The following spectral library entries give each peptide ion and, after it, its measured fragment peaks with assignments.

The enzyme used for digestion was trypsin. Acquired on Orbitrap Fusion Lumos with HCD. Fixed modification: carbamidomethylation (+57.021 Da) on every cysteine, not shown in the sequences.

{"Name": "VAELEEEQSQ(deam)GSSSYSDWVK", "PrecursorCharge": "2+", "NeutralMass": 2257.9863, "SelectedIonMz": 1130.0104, "peaks": [[126.055,11],[138.055,26],[145.050,7],[147.113,7,"y1"],[163.060,14],[168.066,22],[178.175,7],[186.076,18],[204.087,100],[246.182,7,"y2"],[300.156,6,"b3"],[360.141,10],[366.140,51],[413.241,5,"b4"],[432.261,6,"y3"],[458.261,6],[528.193,11],[542.283,8,"b5"],[547.289,5,"y4"],[615.262,4],[634.321,13,"y5"],[671.326,8,"b6"],[690.247,7],[797.383,5,"y6"],[800.368,13,"b7"],[833.451,5],[880.442,5],[884.418,9,"y7"],[918.445,6],[928.427,17,"b8"],[971.449,13,"y8"],[980.425,7,"y17^2+"],[1013.917,5],[1014.436,6],[1015.459,7,"b9"],[1045.446,6],[1056.950,6],[1057.438,5],[1058.480,9,"y9"],[1063.865,14],[1064.198,18],[1080.981,7],[1083.522,43],[1111.995,5],[1112.498,9],[1112.986,5],[1115.502,30,"y10"],[1120.988,25,"parent-H2O^2+"],[1122.513,11],[1126.493,10,"b10-H2O"],[1131.874,7],[1144.500,10,"b10"],[1189.045,10],[1201.526,5,"b11"],[1244.546,13,"y11"],[1270.051,5],[1286.593,5],[1288.556,6,"b12"],[1331.577,25,"y12"],[1459.631,12,"y13"],[1588.678,11,"y14"],[1595.335,5],[1595.789,6],[1717.722,9,"y15"]]}
Confidence: 99%

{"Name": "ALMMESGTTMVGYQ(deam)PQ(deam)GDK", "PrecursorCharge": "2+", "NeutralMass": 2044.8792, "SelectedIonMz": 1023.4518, "peaks": [[126.055,22],[138.055,26],[163.060,6],[168.066,16],[178.181,7],[186.077,18],[204.087,100],[231.098,8],[262.152,7],[316.170,7,"b3"],[318.113,13],[366.140,29],[375.236,6],[417.181,9],[545.257,31,"y5"],[605.326,9],[674.300,13,"y6"],[751.310,6],[865.900,7],[866.387,6],[894.387,33,"y8"],[904.390,5,"b9-H2O"],[905.393,6,"b9-H2O iso1"],[908.932,6],[914.386,6],[922.912,15],[923.900,12],[924.383,10],[931.897,8],[993.460,21,"y9"],[1004.015,8],[1005.943,7],[1014.948,22],[1017.796,5],[1018.135,6],[1020.730,6],[1020.976,6],[1025.154,9],[1025.964,9],[1064.985,5],[1094.519,17],[1108.435,7],[1124.496,8,"y10"],[1125.499,11,"y10 iso1"],[1134.496,5,"b11-H2O"],[1152.512,10,"b11"],[1153.511,11,"b11 iso1"],[1225.548,8,"y11"],[1226.546,12,"y11 iso1"],[1243.519,7],[1257.581,9],[1259.597,5],[1327.593,5],[1373.605,6],[1383.615,8,"y13"],[1384.618,12,"y13 iso1"],[1428.642,9],[1470.645,8,"y14"],[1471.644,17],[1501.654,6,"b14"],[1502.650,10],[1600.687,9],[1631.723,12],[1844.819,13]]}
Confidence: 99%

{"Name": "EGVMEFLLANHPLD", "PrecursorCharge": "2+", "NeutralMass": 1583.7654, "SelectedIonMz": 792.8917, "peaks": [[120.081,38,"F immonium"],[129.102,14,"int(GV-CO)"],[136.076,33],[157.097,9,"int(GV)"],[159.092,9],[169.061,23,"b2-H2O"],[178.175,100],[178.185,11],[183.149,19,"int(PL-CO)"],[187.072,68,"b2"],[201.124,16],[211.144,24,"int(PL)"],[224.114,15,"int(NH-CO)"],[227.103,11],[229.119,13,"y2-H2O"],[233.095,17,"int(ME-CO)"],[235.119,15,"int(HP)"],[240.135,30],[241.083,11],[243.135,9],[247.129,11,"y2"],[251.103,20],[252.110,28,"int(NH)"],[258.145,9,"a3"],[259.093,16],[261.091,63,"int(ME)"],[265.119,10],[268.130,17,"b3-H2O"],[272.124,14],[279.098,12],[286.140,60,"b3"],[293.114,14],[300.155,9],[315.136,8],[323.147,40,"int(ANH)"],[323.172,34],[344.182,47,"y3"],[360.158,9,"int(VME)"],[390.204,9,"y7^2+"],[399.169,14,"b4-H2O"],[408.160,22,"int(MEF)"],[408.237,28],[422.156,9],[436.232,21,"int(LANH)"],[463.230,24,"y4-H2O"],[481.241,25,"y4"],[521.242,10,"int(MEFL)"],[521.321,18],[528.214,18,"b5-H2O"],[537.183,9],[549.315,18],[595.285,23,"y5"],[649.295,9,"y6-NH3"],[666.320,45,"y6"],[668.391,12],[696.384,24],[779.406,48,"y7"],[825.431,12],[892.488,32,"y8"],[928.471,10],[1039.556,35,"y9"],[1150.575,10],[1168.598,23,"y10"],[1299.642,16,"y11"]]}
Confidence: 99%